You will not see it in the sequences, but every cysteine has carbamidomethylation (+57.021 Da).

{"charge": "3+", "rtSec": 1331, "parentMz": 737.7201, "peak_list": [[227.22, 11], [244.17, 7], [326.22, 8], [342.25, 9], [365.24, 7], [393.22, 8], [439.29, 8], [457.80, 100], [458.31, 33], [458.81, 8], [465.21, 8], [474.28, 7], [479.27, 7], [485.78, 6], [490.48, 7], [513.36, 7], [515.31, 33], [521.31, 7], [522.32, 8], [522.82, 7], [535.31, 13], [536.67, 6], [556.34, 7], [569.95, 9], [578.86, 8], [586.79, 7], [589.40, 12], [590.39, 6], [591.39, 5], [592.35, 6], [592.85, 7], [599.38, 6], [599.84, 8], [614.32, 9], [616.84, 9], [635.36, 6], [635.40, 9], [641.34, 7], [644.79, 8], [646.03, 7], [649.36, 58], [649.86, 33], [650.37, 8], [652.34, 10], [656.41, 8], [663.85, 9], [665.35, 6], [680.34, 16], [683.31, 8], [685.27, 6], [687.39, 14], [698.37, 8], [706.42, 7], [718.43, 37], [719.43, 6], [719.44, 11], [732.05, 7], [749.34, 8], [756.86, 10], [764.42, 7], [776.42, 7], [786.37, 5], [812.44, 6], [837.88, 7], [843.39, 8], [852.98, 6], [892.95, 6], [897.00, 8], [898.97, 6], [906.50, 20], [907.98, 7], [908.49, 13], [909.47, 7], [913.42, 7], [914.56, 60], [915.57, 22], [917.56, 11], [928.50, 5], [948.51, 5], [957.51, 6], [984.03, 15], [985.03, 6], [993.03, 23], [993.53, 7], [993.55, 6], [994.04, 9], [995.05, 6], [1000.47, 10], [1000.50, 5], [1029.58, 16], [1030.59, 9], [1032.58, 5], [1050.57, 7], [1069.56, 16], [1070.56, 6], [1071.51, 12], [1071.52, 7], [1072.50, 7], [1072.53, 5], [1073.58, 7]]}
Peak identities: 589.40: y5 | 718.43: y6 | 914.56: y8 | 457.80: y8^2 | 1029.58: y9 | 515.31: y9^2 | 907.98: y16^2 | 957.51: y17^2 | 993.03: y18^2 | 227.22: b2 | 706.42: b7 | 906.50: b9 | 1069.56: b10 | 535.31: b10^2 | 649.36: b12^2 | 244.17: y2-H2O | 984.03: y18-H2O^2 | 590.39: y5 13C | 719.43: y6 13C | 915.57: y8 13C | 1030.59: y9 13C | 1070.56: b10 13C
ID: ILAVGHN[Deamidated]EAYLDPVELTLDK
Probability correct: 0.90
Runners-up: nothing close
Modifications: deamidation on N7 | Theoretical neutral mass: 2210.1471 Da | Share of listed intensity explained: 43% | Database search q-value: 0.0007 | Source protein: Altered inheritance of mitochondria protein 6 (AIM6, Q07716) | Observed mass: 2210.138 Da

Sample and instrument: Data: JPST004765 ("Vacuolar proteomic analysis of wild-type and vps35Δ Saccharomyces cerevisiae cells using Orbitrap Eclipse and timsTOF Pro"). The sample originates from Saccharomyces cerevisiae. Recorded for this sample: strain: BY4741; material: isolated vacuoles; genotype: vps35 deletion; time: stationary phase. Digested with trypsin. Low-resolution MS/MS; allow 0.5 m/z on fragment masses.